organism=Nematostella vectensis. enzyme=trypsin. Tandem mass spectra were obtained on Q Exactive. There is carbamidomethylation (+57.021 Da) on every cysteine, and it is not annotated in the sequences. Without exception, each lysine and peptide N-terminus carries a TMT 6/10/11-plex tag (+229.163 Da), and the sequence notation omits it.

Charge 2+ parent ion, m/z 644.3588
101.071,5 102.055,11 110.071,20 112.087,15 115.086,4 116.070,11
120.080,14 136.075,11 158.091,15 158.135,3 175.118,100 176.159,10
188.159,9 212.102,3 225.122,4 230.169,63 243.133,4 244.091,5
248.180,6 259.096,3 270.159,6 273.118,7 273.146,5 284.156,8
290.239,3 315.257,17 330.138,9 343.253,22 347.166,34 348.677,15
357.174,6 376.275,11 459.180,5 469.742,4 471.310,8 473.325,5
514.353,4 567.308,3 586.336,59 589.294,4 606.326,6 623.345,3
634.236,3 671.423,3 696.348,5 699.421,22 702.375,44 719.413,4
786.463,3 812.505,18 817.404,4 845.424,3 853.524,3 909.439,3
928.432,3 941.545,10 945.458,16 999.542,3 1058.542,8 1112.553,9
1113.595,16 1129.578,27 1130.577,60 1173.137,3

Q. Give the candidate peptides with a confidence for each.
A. LQDILEGDR
Certainty: 99%

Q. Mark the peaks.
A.
  175.118 y1
  230.169 cleaved tag
  586.336 b3
  702.375 y6
  347.166 y3
  699.421 b4
  343.253 b1
  812.505 b5
  315.257 a1
  1113.595 b8
  945.458 y8
  158.091 y1-NH3
  112.087 immonium R-NH3
  102.055 immonium E
  941.545 b6
  330.138 y3-NH3
  471.310 b2
  273.118 y2-NH3
  357.174 QDI internal
  459.180 y4-NH3
  101.071 immonium Q
  244.091 QD internal
  225.122 LE-H2O internal
  817.404 y7
  589.294 y5
  243.133 LE internal
  671.423 a4
  928.432 y8-NH3

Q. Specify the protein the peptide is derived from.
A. Stimulator of interferon genes protein (v1g246111, A7SLZ2), residues 335 to 343.